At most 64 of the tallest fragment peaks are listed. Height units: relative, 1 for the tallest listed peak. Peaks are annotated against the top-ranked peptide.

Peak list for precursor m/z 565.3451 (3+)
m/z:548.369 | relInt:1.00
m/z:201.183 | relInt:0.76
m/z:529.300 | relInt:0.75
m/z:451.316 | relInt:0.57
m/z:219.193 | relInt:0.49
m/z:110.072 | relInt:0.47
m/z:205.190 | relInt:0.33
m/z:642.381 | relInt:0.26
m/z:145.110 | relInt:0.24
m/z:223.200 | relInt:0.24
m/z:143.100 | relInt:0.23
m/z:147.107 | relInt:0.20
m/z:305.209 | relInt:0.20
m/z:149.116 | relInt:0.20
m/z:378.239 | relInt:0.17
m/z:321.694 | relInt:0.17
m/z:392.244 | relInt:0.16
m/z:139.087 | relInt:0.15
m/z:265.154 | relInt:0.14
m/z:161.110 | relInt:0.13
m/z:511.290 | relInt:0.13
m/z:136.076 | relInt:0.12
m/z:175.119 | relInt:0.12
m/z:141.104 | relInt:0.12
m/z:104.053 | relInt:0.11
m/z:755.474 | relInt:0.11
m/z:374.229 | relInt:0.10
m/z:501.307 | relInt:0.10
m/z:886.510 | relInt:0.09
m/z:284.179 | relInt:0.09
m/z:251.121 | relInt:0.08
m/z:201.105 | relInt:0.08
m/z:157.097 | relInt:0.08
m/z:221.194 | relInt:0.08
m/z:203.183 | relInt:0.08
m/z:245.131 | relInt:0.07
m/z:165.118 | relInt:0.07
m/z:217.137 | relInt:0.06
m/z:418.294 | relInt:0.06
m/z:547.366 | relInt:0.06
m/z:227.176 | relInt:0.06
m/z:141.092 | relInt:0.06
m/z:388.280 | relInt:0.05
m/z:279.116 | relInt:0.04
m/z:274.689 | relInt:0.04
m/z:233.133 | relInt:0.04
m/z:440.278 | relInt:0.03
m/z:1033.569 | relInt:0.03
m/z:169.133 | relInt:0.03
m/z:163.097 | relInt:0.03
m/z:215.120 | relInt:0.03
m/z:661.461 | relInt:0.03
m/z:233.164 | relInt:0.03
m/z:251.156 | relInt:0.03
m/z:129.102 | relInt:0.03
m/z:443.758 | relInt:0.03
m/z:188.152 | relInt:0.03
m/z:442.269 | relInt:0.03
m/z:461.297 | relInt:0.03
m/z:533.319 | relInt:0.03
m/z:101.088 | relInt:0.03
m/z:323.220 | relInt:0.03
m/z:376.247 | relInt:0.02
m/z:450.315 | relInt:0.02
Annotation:
y2	548.369
b2	529.300
y1	451.316
imm H	110.072
b3	642.381
intact tag	305.209
b4 2+	378.239
b3 2+	321.694
b1	392.244
b2 2+	265.154
b2-H2O	511.290
imm M	104.053
b4	755.474
a2	501.307
b5	886.510
int. MF-CO	251.121
int. LM	245.131
int. LM-CO	217.137
int. IL	227.176
int. MF	279.116
y2 2+	274.689
b6	1033.569
y3	661.461
b5 2+	443.758
Sequence: [+304.2054]-SHILMFLPK[+304.2054]
Estimated probability: 99%
Elemental formula: C66[13C]14H132N18[15N]2O17S
Matched intensity: 51%
Bond coverage: 8 of 8
Source protein: Protein disulfide-isomerase (A0A3Q1E912)
Protein positions: 254-262
Taxon: Acanthochromis polyacanthus
Neutral mass: 1693.013 Da
Stretches of unproven order: none

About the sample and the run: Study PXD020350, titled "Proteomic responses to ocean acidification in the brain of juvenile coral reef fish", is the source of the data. The sample was prepared from Acanthochromis polyacanthus. Sample conditions: material: whole brain; time: juvenile, 5 weeks old; extract: protein, tryptic peptides, SCX fractionated; mixed channels: control and elevated CO2 (short-term, long-term, inter-generational) for sensitive and tolerant parental phenotypes. Peptides were produced with trypsin as the protease. Spectra from Q Exactive HF.